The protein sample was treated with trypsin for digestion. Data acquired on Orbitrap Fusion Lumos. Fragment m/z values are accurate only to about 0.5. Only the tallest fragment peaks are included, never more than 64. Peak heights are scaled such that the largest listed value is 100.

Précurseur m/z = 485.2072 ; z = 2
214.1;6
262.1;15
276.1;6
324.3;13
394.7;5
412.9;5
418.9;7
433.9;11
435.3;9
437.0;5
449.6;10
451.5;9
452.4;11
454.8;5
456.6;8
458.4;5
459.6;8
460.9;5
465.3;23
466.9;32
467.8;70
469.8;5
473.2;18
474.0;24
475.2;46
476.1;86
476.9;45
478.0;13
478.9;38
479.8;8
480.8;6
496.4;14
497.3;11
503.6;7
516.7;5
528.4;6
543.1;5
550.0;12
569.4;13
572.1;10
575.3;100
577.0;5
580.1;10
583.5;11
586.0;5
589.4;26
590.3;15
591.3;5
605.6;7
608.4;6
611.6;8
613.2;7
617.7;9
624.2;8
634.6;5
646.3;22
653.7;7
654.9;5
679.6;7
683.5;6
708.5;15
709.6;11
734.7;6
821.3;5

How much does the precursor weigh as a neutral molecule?
It is 968.400 Da, since (m/z − 1.00728) × 2 gives that value.

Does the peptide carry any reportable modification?
No, there is none to report.

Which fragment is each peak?
y2 (262.1), b2 (324.3), p-H2O^2+ (476.1), b4 (496.4), b5-H2O (575.3), y5 (589.4), y6 (646.3), b6 (708.5)

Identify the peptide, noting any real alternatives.
WHGDPDDK
Conf.: 0.95

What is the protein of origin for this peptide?
Calreticulin (SELMODRAFT_104516, D8RXN0), residues 65 to 72 (other genes whose proteins hold it: 1).